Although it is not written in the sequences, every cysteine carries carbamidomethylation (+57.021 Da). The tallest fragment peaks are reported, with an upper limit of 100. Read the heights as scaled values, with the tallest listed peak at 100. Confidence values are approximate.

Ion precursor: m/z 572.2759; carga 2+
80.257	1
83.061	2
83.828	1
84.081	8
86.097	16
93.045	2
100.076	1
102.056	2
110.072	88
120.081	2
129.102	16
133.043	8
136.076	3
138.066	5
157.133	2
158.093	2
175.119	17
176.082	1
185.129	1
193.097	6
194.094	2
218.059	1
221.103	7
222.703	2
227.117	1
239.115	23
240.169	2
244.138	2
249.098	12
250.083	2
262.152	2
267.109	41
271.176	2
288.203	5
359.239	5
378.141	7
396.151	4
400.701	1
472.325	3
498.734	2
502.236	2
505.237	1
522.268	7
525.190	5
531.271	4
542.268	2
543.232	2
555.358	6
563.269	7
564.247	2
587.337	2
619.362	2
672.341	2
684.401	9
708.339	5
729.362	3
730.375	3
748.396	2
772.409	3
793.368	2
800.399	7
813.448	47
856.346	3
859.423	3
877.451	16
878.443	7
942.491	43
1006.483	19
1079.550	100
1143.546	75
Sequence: HEEEM[+15.9949]LALR - firm
Formula: C47H78N14O17S; Calculated monoisotopic mass: 1142.5390 Da; Precursor error: -1.5 ppm; Explained intensity: 67%; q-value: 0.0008; Protein match: Keratin, type I cytoskeletal 16 (KRT16, P08779); Protein's organism: Homo sapiens; Peptide ends: one end was not made by the enzyme; Residues whose order the peaks leave open: none
Matched peaks: {"86.097": "Imm-L/I", "102.056": "Imm-E", "110.072": "Imm-H", "157.133": "int(LA-28)", "158.093": "y1-17", "175.119": "y1", "185.129": "int(LA)", "239.115": "a2", "249.098": "b2-18", "267.109": "b2", "271.176": "y2-17", "288.203": "y2", "359.239": "y3", "378.141": "b3-18", "396.151": "b3", "472.325": "y4", "525.190": "b4", "555.358": "y5-64", "563.269": "precursor-18^2", "619.362": "y5", "684.401": "y6-64", "748.396": "y6", "813.448": "y7-64", "856.346": "b7", "859.423": "y7-18", "877.451": "y7", "942.491": "y8-64", "1006.483": "y8", "1143.546": "precursor"}

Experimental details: Taxon: Verticillium dahliae JR2. Conditions of this sample: strain: JR2; material: mycelium; medium: potato dextrose medium; time: 72 h growth; extract: GFP-Trap affinity pull-down. Peptides were produced with trypsin as the protease. Mass spectrometer: Q Exactive HF. Fragment peaks have been charge-reduced to 1+ wherever their charge could be determined.